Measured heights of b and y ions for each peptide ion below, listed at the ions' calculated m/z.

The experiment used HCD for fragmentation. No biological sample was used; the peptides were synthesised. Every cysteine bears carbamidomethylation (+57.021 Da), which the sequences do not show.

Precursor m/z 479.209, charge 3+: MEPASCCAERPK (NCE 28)
244.166  2 "y2"
261.090  13 "b2"
400.267  2 "y3"
504.223  7 "y8²⁺"
529.309  2 "y4"
539.742  6 "y9²⁺"
588.268  100 "y10²⁺"
600.346  2 "y5"
652.790  4 "y11²⁺"
760.377  2 "y6"
920.408  1 "y7"
1007.440  3 "y8"
1078.477  1 "y9"

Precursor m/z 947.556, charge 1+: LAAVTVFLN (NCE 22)
246.145  3 "y2"
256.166  3 "b3"
355.234  10 "b4"
393.213  10 "y3"
456.282  31 "b5"
492.282  19 "y4"
555.350  93 "b6"
593.329  26 "y5"
692.398  9 "y6"
702.419  100 "b7"
763.435  10 "y7"
815.503  96 "b8"

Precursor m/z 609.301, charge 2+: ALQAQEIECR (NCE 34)
175.119  12 "y1"
185.128  28 "b2"
313.187  29 "b3"
335.150  39 "y2"
384.224  8 "b4"
464.192  34 "y3"
517.240  1 "y8²⁺"
577.276  39 "y4"
641.325  2 "b6"
706.319  45 "y5"
834.377  52 "y6"
905.415  100 "y7"
1033.473  31 "y8"

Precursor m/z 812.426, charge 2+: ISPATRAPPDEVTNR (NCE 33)
175.119  40 "y1"
489.278  20 "y4"
618.321  100 "y5"
626.362  20 "b6"
927.453  60 "y8"
998.490  40 "y9"
1006.532  100 "b10"
1135.574  20 "b11"

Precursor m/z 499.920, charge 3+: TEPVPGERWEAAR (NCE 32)
175.119  5 "y1"
231.098  12 "b2"
317.193  3 "y3"
394.712  2 "y6²⁺"
487.744  3 "y8²⁺"
536.270  82 "y9²⁺"
585.804  6 "y10²⁺"
632.315  1 "y5"
634.331  100 "y11²⁺"

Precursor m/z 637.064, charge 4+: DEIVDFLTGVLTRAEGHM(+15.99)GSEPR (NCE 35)
175.119  2 "y1"
245.077  100 "b2"
272.172  32 "y2"
358.161  30 "b3"
415.185  2 "y7²⁺"
443.695  3 "y8²⁺"
457.229  3 "b4"
538.267  3 "y15³⁺"
545.268  4 "y5"
571.949  8 "y16³⁺"
609.644  7 "y17³⁺"
621.786  1 "y11²⁺"
658.667  6 "y18³⁺"
672.310  5 "y12²⁺"
692.303  2 "y6"
697.009  9 "y19³⁺"
728.852  10 "y13²⁺"
730.032  6 "y20³⁺"
767.727  1 "y21³⁺"
778.386  5 "y14²⁺"
806.897  24 "y15²⁺"
857.420  33 "y16²⁺"
913.963  10 "y17²⁺"
987.497  4 "y18²⁺"
1045.010  7 "y19²⁺"

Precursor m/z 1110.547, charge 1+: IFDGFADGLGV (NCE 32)
118.086  5 "y1"
175.108  20 "y2"
261.160  52 "b2"
288.192  15 "y3"
345.213  8 "y4"
376.187  53 "b3"
433.208  100 "b4"
531.277  21 "y6"
580.277  39 "b5"
651.314  26 "b6"
766.341  33 "b7"
823.362  79 "b8"
936.446  17 "b9"
993.468  7 "b10"

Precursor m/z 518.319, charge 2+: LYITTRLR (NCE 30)
175.119  70 "y1"
277.155  100 "b2"
288.203  10 "y2"
380.245  41 "y6²⁺"
461.777  58 "y7²⁺"
545.352  6 "y4"
646.399  41 "y5"
748.435  19 "b6"
759.484  51 "y6"
861.519  9 "b7"
922.547  9 "y7"

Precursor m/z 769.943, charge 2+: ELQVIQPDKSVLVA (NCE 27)
189.123  70 "y2"
243.134  11 "b2"
302.207  14 "y3"
371.193  100 "b3"
470.261  89 "b4"
569.809  37 "b10²⁺"
583.345  57 "b5"
619.343  34 "b11²⁺"
675.885  33 "b12²⁺"
711.404  46 "b6"
725.419  32 "b13²⁺"
828.483  73 "y8"
956.541  22 "y9"
1069.625  31 "y10"
1138.610  28 "b10"
1168.694  15 "y11"
1237.679  77 "b11"
1350.763  88 "b12"

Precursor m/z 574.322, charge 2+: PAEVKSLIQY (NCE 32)
169.097  94 "b2"
182.081  69 "y1"
298.140  100 "b3"
310.140  57 "y2"
363.213  16 "b7²⁺"
397.208  77 "b4"
419.755  15 "b8²⁺"
423.224  7 "y3"
483.785  28 "b9²⁺"
525.303  27 "b5"
612.335  26 "b6"
623.340  4 "y5"
725.419  63 "b7"
751.435  25 "y6"
838.503  94 "b8"
850.503  21 "y7"
966.562  17 "b9"
979.546  36 "y8"
1050.583  41 "y9"

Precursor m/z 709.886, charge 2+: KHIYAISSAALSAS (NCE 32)
106.050  6 "y1"
177.087  21 "y2"
264.119  12 "y3"
266.161  10 "b2"
377.203  6 "y4"
379.245  17 "b3"
407.235  2 "b7²⁺"
450.751  8 "b8²⁺"
486.269  36 "b9²⁺"
521.788  48 "b10²⁺"
542.309  11 "b4"
578.330  12 "b11²⁺"
613.346  25 "b5"
621.846  12 "b12²⁺"
657.364  2 "b13²⁺"
726.430  31 "b6"
813.462  11 "b7"
900.494  11 "b8"
971.531  31 "b9"
1042.568  100 "b10"
1155.652  25 "b11"
1242.684  7 "b12"